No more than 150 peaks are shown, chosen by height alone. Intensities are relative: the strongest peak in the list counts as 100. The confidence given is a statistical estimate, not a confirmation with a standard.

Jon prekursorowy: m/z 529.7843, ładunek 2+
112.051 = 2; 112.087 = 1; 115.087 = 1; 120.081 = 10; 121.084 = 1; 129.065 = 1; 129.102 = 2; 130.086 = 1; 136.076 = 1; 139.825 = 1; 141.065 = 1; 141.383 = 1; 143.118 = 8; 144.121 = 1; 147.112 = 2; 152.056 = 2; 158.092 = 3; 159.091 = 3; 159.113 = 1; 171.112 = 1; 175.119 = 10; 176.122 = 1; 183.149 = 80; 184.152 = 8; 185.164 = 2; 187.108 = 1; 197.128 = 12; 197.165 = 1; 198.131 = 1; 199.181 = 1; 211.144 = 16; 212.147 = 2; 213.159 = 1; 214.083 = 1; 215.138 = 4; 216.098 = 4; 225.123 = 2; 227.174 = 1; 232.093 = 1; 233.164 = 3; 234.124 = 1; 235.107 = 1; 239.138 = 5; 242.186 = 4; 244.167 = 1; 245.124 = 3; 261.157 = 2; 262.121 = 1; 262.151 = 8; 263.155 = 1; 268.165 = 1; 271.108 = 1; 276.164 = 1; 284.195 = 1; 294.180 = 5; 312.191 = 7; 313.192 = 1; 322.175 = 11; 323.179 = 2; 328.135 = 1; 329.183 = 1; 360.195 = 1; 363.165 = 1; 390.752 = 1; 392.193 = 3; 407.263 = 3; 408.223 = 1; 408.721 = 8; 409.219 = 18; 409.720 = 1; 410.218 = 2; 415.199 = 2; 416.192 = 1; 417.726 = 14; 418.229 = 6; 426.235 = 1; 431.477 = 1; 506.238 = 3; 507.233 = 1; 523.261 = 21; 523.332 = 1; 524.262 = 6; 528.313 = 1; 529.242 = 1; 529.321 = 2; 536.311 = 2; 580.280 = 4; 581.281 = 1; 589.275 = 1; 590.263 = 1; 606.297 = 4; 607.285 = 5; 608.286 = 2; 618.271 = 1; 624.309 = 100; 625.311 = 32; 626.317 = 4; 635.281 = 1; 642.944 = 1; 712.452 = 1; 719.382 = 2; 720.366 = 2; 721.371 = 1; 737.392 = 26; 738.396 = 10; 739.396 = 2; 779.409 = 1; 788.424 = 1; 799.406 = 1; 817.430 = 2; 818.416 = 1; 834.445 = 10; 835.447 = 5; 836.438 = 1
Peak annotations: 175.119 = y1+ | 262.151 = y2+ | 409.219 = y3+ | 523.261 = y4+ | 624.309 = y5+ | 737.392 = y6+ | 834.445 = y7+ | 417.726 = y7++ | 225.123 = b2+ | 322.175 = b3+ | 536.311 = b5+ | 158.092 = y1-NH3+ | 245.124 = y2-NH3+ | 392.193 = y3-NH3+ | 506.238 = y4-NH3+ | 606.297 = y5-H2O+ | 607.285 = y5-NH3+ | 719.382 = y6-H2O+ | 720.366 = y6-NH3+ | 360.195 = y6-H2O++ | 408.721 = y7-H2O++ | 779.409 = b7-H2O+ | 197.128 = a2+ | 294.180 = a3+ | 183.149 = int. LP-CO | 211.144 = int. LP | 215.138 = int. IT | 216.098 = int. TN | 235.107 = int. FS | 312.191 = int. PIT | 329.183 = int. ITN | 363.165 = int. TNF | 426.235 = int. PITN | 112.087 = immonium R-NH3 | 120.081 = immonium F | 121.084 = immonium F isotope | 176.122 = y1+ isotope | 184.152 = int. LP-CO isotope | 198.131 = a2+ isotope | 212.147 = int. LP isotope | 263.155 = y2+ isotope | 313.192 = int. PIT isotope | 323.179 = b3+ isotope | 410.218 = y3+ isotope | 418.229 = y7++ isotope | 524.262 = y4+ isotope | 608.286 = y5-NH3+ isotope | 625.311 = y5+ isotope | 626.317 = y5+ 2nd isotope | 721.371 = y6-NH3+ isotope | 738.396 = y6+ isotope | 739.396 = y6+ 2nd isotope | 835.447 = y7+ isotope
Ranking:
1. [-17.0265]-QLPITNFSR | near certain
Modified residues: cyclisation to pyroglutamate on the N-terminus | Elemental formula: C48H75N13O14 | Protein match: Filamin-A (FLNA, P21333) | Location: 182-190 | Taxon: Homo sapiens | Measured neutral mass: 1057.554 Da | Residues the ladder does not order: Q1-L2

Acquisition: Sample species: Homo sapiens. Sample details: run type: fraction series; strain: HCCLM3; material: cells; health: hepatocellular carcinoma; method: Q Exactive, data-dependent LC-MS/MS. Precursor fragmentation: HCD.